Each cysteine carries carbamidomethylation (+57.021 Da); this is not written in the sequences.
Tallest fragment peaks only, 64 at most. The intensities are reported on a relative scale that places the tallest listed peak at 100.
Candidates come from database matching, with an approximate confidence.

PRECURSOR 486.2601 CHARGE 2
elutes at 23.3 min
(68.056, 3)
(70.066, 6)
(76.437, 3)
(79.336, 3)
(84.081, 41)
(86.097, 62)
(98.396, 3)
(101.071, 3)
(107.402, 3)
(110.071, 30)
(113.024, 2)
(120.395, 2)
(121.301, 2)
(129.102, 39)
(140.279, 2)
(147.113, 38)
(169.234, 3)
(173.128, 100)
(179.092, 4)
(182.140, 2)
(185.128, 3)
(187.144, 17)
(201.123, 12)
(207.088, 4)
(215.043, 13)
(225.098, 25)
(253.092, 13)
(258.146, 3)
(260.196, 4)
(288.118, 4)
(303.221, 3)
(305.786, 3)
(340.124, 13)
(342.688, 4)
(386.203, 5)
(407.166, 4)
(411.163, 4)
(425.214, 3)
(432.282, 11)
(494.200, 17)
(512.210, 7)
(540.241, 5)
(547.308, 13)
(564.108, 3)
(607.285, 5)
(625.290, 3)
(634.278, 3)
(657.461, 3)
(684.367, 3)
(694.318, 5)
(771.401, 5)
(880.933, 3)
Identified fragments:
y1 147.113
y2 260.196
y4 432.282
y5 547.308
y6 684.367
y6(2+) 342.688
y7 771.401
y7(2+) 386.203
b2 201.123
b4 425.214
b5 540.241
y1-18 129.102
b7-18 694.318
a2 173.128
internal-SH-18 207.088
internal-SH 225.098
internal-HD 253.092
internal-DAT 288.118
internal-SHD 340.124
internal-SHDA 411.163
immonium K-17 84.081
immonium L/I 86.097
immonium H 110.071
Interpretation: SLSHDATLK (almost certain, 99%)
Modifications: none | Mass error: -2.8 ppm | Matched intensity: 77% | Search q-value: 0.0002 | Precursor neutral mass: 970.506 Da | Cleavage: one end was not made by the enzyme | Order taken from the database: S1-L2, A6-T7

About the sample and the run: The sample was obtained from Saccharomyces cerevisiae. Experimental condition: medium: YPD. Digested with trypsin. The mass spectrometer was Q Exactive HF.